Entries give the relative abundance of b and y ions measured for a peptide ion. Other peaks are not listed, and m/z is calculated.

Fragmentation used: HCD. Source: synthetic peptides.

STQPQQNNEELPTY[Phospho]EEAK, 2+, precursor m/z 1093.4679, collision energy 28
147.11 20 y1
218.15 80 y2
317.15 30 b3
347.19 20 y3
476.24 100 y4
670.32 20 b6
719.26 60 y5
820.31 30 y6
917.37 999 y7
935.40 869 y15(2+)
1030.45 220 y8
1156.49 30 b10
1159.49 60 y9
1269.57 30 b11
1288.53 30 y10
1402.58 80 y11
1516.62 110 y12
1869.79 50 y15

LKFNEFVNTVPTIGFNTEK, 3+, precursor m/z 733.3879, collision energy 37
147.11 80 y1
242.19 140 b2
276.16 70 y2
377.20 150 y3
389.25 50 b3
390.21 30 b6(2+)
491.25 310 y4
503.30 30 b4
503.76 130 y9(2+)
547.29 70 b9(2+)
632.34 110 b5
638.31 180 y5
695.34 619 y6
779.41 190 b6
808.42 370 y7
878.48 230 b7
909.47 260 y8
911.48 40 b16(2+)
992.52 110 b8
1006.52 999 y9
1093.57 90 b9
1192.64 10 b10

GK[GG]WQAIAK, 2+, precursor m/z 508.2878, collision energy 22
147.11 110 y1
218.15 250 y2
300.17 340 b2
331.23 70 y3
402.27 130 y4
479.78 310 y7(2+)
486.25 90 b3
530.33 160 y5
614.30 50 b4
685.34 70 b5
716.41 999 y6
798.43 170 b6
869.46 130 b7

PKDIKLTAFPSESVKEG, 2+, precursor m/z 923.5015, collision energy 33
226.15 652 b2
333.18 999 y3
341.18 999 b3
454.27 630 b4
519.28 217 y5
582.36 282 b5
695.45 326 b6
707.88 174 b13(2+)
796.49 304 b7
832.40 782 y8
867.53 348 b8
885.99 152 b16(2+)
979.47 261 y9
1014.60 695 b9
1050.51 152 y10
1151.56 326 y11
1264.64 304 y12
1392.74 282 y13
1414.76 152 b13
1513.83 217 b14

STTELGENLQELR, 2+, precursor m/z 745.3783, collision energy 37
175.12 200 y1
189.09 110 b2
288.20 230 y2
290.13 30 b3
417.25 100 y3
419.18 60 b4
545.30 140 y4
658.39 100 y5
772.43 250 y6
901.47 150 y7
958.50 999 y8
1071.58 410 y9
1200.62 110 y10
1301.67 70 y11

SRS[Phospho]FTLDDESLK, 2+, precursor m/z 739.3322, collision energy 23
147.11 420 y1
244.14 260 b2
260.20 230 y2
347.23 420 y3
411.14 300 b3
476.27 999 y4
591.30 659 y5
659.25 120 b5
706.33 280 y6
772.34 200 b6
819.41 180 y7
887.37 649 b7
920.46 240 y8
1002.39 649 b8
1067.53 360 y9
1131.44 250 b9
1218.47 200 b10
1234.52 210 y10
1331.55 260 b11

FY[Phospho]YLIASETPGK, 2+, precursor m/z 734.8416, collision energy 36
147.11 130 y1
204.13 130 y2
301.19 919 y3
391.11 999 b2
402.23 210 y4
531.28 20 y5
554.17 579 b3
618.31 100 y6
667.25 150 b4
689.35 270 y7
780.34 20 b5
802.43 160 y8
915.51 80 y9
1078.58 70 y10

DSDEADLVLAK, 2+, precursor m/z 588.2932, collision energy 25
147.11 130 y1
203.07 350 b2
218.15 200 y2
318.09 240 b3
331.23 290 y3
430.30 140 y4
447.14 170 b4
487.26 70 y9(2+)
518.17 90 b5
530.78 30 y10(2+)
543.39 140 y5
633.20 50 b6
658.41 529 y6
729.45 999 y7
746.28 70 b7
845.35 90 b8
858.49 480 y8
958.44 30 b9
973.52 759 y9
1029.47 20 b10

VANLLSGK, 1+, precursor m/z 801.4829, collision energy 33
147.11 60 y1
171.11 80 b2
204.13 100 y2
285.16 999 b3
291.17 549 y3
398.24 519 b4
404.25 420 y4
511.32 120 b5
517.33 170 y5
598.36 40 b6
631.38 160 y6
655.38 20 b7
702.41 70 y7

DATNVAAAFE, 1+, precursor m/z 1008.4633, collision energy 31
187.07 170 b2
288.12 220 b3
295.13 320 y2
366.17 50 y3
402.16 490 b4
501.23 999 b5
508.24 30 y5
572.27 509 b6
643.30 619 b7
714.34 460 b8
861.41 70 b9

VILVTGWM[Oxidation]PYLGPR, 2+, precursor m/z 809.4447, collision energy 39
175.12 120 y1
213.16 999 b2
272.17 60 y2
326.24 280 b3
329.19 120 y3
442.28 50 y4
702.39 539 y6
849.43 60 y7
1035.51 20 y8
1092.53 60 y9
1193.58 60 y10
1292.65 20 y11

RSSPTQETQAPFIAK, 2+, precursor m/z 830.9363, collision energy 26
147.11 250 y1
218.15 480 y2
331.17 40 b3
331.23 260 y3
508.24 110 b9(2+)
543.76 390 b10(2+)
575.36 559 y5
592.29 270 b11(2+)
646.39 100 y6
657.33 130 b6
665.82 240 b12(2+)
722.36 130 b13(2+)
757.88 90 b14(2+)
786.37 160 b7
875.50 50 y8
887.42 40 b8
1015.48 290 b9
1086.52 999 b10
1330.64 370 b12
1443.72 240 b13
1514.76 150 b14

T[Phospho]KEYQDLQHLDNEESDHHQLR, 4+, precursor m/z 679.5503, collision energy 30
175.12 200 y1
277.16 220 y4(2+)
288.20 80 y2
345.69 739 y5(2+)
416.26 250 y3
446.72 200 y7(2+)
511.24 60 y8(2+)
543.92 509 y13(3+)
553.32 450 y4
624.30 450 y15(3+)
632.79 200 y10(2+)
662.64 170 y16(3+)
690.30 529 y11(2+)
705.33 150 y17(3+)
746.84 619 y12(2+)
759.68 999 y18(3+)
802.70 919 y19(3+)
805.41 120 y6
815.37 969 y13(2+)
845.39 230 y20(3+)
879.40 150 y14(2+)
892.44 90 y7
993.46 180 y16(2+)

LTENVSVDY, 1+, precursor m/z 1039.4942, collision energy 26
215.14 90 b2
297.11 90 y2
344.18 60 b3
396.18 30 y3
458.22 450 b4
483.21 60 y4
557.29 999 b5
582.28 80 y5
644.33 310 b6
696.32 50 y6
743.39 240 b7
825.36 20 y7
858.42 170 b8